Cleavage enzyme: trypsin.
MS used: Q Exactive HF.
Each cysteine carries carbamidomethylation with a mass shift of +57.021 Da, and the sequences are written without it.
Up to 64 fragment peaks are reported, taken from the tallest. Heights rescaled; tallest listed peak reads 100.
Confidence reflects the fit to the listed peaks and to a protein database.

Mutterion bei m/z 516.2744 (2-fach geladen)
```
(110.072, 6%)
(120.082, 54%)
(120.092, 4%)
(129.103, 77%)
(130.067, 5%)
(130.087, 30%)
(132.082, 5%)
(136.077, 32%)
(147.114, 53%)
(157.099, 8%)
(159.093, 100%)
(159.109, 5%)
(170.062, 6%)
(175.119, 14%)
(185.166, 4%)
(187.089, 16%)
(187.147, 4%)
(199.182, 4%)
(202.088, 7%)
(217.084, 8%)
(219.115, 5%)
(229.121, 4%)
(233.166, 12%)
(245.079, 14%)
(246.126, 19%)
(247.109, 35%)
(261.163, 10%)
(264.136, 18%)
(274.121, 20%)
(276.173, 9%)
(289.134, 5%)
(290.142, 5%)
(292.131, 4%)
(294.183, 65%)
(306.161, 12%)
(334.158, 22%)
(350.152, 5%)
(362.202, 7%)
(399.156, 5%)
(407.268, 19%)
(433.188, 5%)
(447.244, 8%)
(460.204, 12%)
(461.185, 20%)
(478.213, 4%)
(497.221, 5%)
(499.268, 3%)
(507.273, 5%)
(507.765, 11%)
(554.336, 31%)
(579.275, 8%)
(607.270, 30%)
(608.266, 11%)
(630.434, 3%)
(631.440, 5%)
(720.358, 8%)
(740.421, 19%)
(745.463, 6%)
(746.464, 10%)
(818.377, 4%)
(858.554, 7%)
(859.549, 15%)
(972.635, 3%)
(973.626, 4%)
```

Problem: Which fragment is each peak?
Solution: {"147.114": "y1", "294.183": "y2", "407.268": "y3", "554.336": "y4", "740.421": "y5", "292.131": "b2", "478.213": "b3", "129.103": "y1-H2O", "130.087": "y1-NH3", "276.173": "y2-H2O", "362.202": "y5-NH3++", "274.121": "b2-H2O", "460.204": "b3-H2O", "461.185": "b3-NH3", "607.270": "b4-H2O", "720.358": "b5-H2O", "264.136": "a2", "507.273": "precursor-H2O++", "507.765": "precursor-NH3++", "233.166": "internal-FI-CO", "261.163": "internal-FI", "306.161": "internal-WF-CO", "334.158": "internal-WF", "350.152": "internal-YW", "447.244": "internal-WFI", "497.221": "internal-YWF", "120.082": "imm F", "136.077": "imm Y", "159.093": "imm W"}

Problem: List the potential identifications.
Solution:
- QYWFIFK, 0.99